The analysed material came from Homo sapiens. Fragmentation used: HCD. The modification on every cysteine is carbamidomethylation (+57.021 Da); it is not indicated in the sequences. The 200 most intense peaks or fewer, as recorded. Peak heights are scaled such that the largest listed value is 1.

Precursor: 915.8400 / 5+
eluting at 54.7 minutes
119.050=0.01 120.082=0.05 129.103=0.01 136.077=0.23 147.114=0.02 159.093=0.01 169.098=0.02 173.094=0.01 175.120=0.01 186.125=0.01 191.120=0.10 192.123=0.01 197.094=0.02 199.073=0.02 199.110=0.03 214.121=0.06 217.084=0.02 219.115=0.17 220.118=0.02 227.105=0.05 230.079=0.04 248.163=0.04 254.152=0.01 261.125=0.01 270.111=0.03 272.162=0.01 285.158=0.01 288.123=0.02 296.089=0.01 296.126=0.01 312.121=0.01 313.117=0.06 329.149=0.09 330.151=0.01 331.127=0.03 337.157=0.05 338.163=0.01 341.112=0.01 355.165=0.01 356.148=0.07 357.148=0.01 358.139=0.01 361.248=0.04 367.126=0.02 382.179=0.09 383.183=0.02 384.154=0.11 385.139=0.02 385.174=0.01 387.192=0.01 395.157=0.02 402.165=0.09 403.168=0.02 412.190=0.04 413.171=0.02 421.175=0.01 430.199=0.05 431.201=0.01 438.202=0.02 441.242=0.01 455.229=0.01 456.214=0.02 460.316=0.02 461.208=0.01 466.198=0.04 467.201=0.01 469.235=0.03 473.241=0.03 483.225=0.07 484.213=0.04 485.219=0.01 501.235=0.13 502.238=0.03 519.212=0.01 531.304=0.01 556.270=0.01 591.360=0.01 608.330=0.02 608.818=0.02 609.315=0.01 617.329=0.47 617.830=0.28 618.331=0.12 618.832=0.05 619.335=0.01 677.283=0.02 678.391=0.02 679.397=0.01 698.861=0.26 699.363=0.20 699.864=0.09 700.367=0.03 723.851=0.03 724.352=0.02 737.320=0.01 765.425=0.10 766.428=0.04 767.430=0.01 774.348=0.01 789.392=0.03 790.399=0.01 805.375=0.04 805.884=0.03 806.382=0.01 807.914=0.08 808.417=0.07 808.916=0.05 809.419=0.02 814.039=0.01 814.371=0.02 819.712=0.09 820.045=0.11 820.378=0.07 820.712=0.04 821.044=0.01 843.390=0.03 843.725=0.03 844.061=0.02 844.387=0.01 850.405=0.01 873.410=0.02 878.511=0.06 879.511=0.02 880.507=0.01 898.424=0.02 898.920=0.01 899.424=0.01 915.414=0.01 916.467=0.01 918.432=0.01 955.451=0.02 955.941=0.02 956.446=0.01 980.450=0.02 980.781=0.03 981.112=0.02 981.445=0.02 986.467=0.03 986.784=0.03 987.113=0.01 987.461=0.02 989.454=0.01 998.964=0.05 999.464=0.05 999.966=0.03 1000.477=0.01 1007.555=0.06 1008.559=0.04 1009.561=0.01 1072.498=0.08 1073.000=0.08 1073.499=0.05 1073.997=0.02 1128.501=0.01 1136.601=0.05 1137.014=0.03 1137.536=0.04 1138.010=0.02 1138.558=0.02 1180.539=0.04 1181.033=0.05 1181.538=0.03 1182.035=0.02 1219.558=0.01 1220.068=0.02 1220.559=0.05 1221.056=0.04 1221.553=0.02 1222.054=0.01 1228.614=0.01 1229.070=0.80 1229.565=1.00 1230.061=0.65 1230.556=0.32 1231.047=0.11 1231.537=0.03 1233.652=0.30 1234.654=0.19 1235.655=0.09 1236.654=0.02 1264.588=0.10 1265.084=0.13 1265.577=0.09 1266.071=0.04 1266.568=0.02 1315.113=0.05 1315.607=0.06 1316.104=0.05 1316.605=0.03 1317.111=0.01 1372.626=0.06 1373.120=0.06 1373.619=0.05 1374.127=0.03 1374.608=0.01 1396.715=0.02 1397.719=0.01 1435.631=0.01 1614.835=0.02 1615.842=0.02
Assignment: [Acetyl]-AETSKMKVLEFLAKVNDTAPSEFSNWYTEALQDEEERAR (prob. 90%)
PTMs: acetylation on the N-terminus
Elemental formula: C200H308N52O69S
Theoretical neutral mass: 4574.1911 Da
Mass error: -6.0 ppm
Share of listed intensity explained: 50%
Cleavages seen: 14 of 38
Assignments:
y_1 175.120
y_4 531.304
y_6 789.392
y_12++ 723.851
y_14++ 898.424
y_15++ 955.451
y_16++ 998.964
y_17++ 1072.498
y_18++ 1137.014
y_19++ 1180.539
y_20++ 1229.070
y_20+++ 819.712
y_21++ 1264.588
y_21+++ 843.390
y_22++ 1315.113
y_23++ 1372.626
y_18-NH3++ 1128.501
y_20-H2O++ 1220.068
y_20-NH3++ 1220.559
b_4-H2O 413.171
DTA-H2O internal 270.111
DTA internal 288.123
NDT-H2O internal 313.117
VND internal 329.149
NDT internal 331.127
DTAP internal 385.174
NDTA internal 402.165
VNDT internal 430.199
PSEF internal 461.208
imm F 120.082
imm Y 136.077
imm W 159.093
VND internal 13C 330.151
NDTA internal 13C 403.168
VNDT internal 13C 431.201
y_12++ 13C 724.352
y_6 13C 790.399
y_20+++ 13C 820.045
y_20+++ 13C2 820.378
y_20+++ 13C3 820.712
y_21+++ 13C 843.725
y_21+++ 13C2 844.061
y_14++ 13C 898.920
y_14++ 13C2 899.424
y_16++ 13C 999.464
y_16++ 13C2 999.966
y_17++ 13C 1073.000
y_17++ 13C2 1073.499
y_17++ 13C3 1073.997
y_19++ 13C 1181.033
y_19++ 13C2 1181.538
y_19++ 13C3 1182.035
y_20-NH3++ 13C 1221.056
y_20-NH3++ 13C2 1221.553
y_20-NH3++ 13C3 1222.054
y_20++ 13C 1229.565
y_20++ 13C2 1230.061
y_20++ 13C3 1230.556
y_21++ 13C 1265.084
y_21++ 13C2 1265.577
y_21++ 13C3 1266.071
y_22++ 13C 1315.607
y_22++ 13C2 1316.104
y_22++ 13C3 1316.605
y_23++ 13C 1373.120
y_23++ 13C2 1373.619
y_23++ 13C3 1374.127